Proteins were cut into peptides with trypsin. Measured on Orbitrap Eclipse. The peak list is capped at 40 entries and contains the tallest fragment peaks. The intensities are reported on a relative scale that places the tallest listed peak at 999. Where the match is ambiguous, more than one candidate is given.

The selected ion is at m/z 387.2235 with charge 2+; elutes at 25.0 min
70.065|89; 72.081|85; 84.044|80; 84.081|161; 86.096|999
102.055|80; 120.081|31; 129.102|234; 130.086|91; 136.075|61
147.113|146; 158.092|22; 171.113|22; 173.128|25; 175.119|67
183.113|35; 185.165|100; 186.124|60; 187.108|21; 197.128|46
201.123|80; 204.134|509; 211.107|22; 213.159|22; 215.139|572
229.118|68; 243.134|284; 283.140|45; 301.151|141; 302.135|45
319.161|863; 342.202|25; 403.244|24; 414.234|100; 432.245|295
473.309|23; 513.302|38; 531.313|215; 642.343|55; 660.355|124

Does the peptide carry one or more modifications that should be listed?
Yes, record deamidation on N5.

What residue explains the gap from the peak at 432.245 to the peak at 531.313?
The step is 99.068; valine (V) has residue mass 99.068 and matches it.

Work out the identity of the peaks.
72.08 V immonium, 84.04 E-H2O immonium, 84.08 K-NH3 immonium, 86.10 L/I immonium, 102.06 E immonium, 129.10 y1-H2O, 130.09 y1-NH3, 147.11 y1, 185.17 int VI-CO, 186.12 y2-H2O, 187.11 y2-NH3, 201.12 int EV-CO, 204.13 y2, 211.11 int EV-H2O, 213.16 int VI, 215.14 a2, 229.12 int EV, 243.13 b2, 301.15 y3-H2O, 302.14 y3-NH3, 319.16 y3, 342.20 b3, 414.23 y4-H2O, 432.25 y4, 531.31 y5, 642.34 y6-H2O, 660.36 y6

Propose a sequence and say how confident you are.
- LEVIN(+0.98)GK: 0.99

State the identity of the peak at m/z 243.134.
That peak, m/z 243.134, is b2: the first 2 residues (LE), charge 1+.

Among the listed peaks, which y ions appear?
y1, y2, y3, y4, y5 and y6.

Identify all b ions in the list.
b2 and b3.